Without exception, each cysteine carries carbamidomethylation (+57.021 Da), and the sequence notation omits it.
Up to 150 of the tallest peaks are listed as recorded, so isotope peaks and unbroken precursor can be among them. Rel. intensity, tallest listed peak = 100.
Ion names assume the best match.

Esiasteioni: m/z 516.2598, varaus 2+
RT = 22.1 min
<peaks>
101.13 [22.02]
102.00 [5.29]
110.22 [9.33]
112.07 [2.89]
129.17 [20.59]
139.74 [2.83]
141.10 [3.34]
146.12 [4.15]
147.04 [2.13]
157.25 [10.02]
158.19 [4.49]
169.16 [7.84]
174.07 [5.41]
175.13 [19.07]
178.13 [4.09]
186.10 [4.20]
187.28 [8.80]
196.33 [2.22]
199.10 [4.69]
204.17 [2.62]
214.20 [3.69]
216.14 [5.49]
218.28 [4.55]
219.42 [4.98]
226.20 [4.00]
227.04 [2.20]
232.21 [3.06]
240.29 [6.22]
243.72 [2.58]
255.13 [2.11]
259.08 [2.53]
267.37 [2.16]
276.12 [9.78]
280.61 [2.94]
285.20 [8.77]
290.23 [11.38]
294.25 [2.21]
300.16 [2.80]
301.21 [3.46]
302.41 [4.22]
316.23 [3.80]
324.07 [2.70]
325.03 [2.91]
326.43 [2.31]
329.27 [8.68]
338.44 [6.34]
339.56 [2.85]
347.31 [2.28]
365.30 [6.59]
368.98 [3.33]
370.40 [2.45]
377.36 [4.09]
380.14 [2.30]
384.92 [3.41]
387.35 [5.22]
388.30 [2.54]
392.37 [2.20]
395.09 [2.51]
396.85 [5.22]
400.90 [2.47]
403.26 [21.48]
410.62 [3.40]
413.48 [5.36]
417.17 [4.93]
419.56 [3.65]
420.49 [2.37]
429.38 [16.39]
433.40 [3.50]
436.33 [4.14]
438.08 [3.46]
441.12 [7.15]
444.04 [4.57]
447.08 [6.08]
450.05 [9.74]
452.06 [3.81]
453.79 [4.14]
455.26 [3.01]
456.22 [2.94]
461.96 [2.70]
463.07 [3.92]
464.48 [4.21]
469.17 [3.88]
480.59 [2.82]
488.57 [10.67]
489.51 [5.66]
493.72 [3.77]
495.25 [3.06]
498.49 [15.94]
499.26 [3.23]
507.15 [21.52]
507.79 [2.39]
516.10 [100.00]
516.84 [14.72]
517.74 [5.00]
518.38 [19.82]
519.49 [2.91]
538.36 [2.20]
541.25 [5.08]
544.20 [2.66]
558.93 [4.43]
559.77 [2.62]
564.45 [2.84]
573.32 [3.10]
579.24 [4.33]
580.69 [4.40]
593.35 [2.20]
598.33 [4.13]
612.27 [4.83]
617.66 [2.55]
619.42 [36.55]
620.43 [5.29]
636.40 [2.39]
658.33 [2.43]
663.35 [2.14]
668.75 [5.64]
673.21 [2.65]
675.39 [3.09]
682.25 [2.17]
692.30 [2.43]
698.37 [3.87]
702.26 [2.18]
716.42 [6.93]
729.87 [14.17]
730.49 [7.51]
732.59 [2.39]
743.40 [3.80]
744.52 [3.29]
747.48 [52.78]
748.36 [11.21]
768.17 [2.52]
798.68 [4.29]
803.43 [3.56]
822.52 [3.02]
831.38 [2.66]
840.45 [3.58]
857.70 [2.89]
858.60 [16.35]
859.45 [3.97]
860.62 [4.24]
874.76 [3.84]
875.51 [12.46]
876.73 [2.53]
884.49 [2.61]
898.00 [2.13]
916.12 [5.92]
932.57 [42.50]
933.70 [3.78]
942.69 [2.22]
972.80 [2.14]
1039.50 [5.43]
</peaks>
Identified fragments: y1 +R 175.13; y2 +D 290.23; y3 +L 403.26; y4 +D 518.38; y5 +T 619.42; y6 +Q 747.48; y7 +Q 875.51; y8 +G 932.57; b3 +VGQ 285.20; b6-NH3 612.27; b8-NH3 840.45; a2 129.17; b2 or y1-H2O 157.25; p-H2O++ 507.15; y4 13C 519.49; y5 13C 620.43; y6 13C 748.36; y8 13C 933.70
Rank 1: VGQQTDLDR 0.99
Formula: C41H70N14O17 | Calculated mass: 1030.5043 Da | Species: Deinococcus radiodurans | Measured neutral mass: 1030.505 Da | Residues whose order the peaks leave open: none

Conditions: Sample origin: Deinococcus radiodurans R1 = ATCC 13939 = DSM 20539. Conditions of this sample: strain: R1 (ATCC 13939); material: whole-cell lysate; genotype: wild type; treatment: 8-oxoG-modified RNA bait; medium: TGY; time: harvested at OD600 0.8; extract: RNA affinity pull-down eluate. The peptides result from digestion with trypsin. The fragments were produced by HCD. Fragment tolerance: 0.5 m/z.